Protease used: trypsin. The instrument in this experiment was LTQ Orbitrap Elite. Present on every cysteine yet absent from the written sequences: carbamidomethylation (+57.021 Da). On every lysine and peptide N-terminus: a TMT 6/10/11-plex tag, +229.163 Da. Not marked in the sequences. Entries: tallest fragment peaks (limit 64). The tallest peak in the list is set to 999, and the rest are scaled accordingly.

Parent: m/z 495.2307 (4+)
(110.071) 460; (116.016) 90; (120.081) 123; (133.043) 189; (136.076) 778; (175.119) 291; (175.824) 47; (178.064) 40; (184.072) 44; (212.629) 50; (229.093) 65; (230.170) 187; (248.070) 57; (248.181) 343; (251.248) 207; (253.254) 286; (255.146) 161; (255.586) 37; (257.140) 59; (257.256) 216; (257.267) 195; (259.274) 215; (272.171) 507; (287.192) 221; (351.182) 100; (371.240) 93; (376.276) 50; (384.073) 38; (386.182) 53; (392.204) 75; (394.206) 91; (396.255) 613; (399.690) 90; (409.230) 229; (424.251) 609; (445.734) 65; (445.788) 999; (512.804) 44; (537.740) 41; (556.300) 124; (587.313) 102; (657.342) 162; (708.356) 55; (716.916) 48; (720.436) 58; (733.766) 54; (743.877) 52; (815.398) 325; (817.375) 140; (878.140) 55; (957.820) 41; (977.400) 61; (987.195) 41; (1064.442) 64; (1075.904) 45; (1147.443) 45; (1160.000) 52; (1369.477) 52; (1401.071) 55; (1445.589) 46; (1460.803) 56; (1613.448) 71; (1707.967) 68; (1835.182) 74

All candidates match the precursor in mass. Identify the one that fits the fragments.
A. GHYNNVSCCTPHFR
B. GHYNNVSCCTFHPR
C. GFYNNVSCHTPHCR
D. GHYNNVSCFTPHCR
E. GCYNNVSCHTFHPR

GHYNNVSCCTFHPR, option B. Counting the matched b and y ions gives 12 for A, 14 for B, 2 for C, 10 for D and 6 for E.

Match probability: 90%
Annotation: 136.08 (immonium Y), 396.26 (a2), 424.25 (b2), 272.17 (y2), 110.07 (immonium H), 815.40 (b5), 175.12 (y1), 409.23 (y3), 287.19 (b1), 133.04 (immonium C(cam)), 230.17 (cleaved tag), 657.34 (y5), 255.15 (y2-NH3), 817.38 (y6), 556.30 (y4), 120.08 (immonium F), 587.31 (b3), 351.18 (b4++), 399.69 (b5-NH3++), 392.20 (y3-NH3), 229.09 (int(NN)), 1064.44 (y8), 977.40 (y7), 248.07 (int(SC)), 386.18 (int(TFH)), 212.63 (b2++)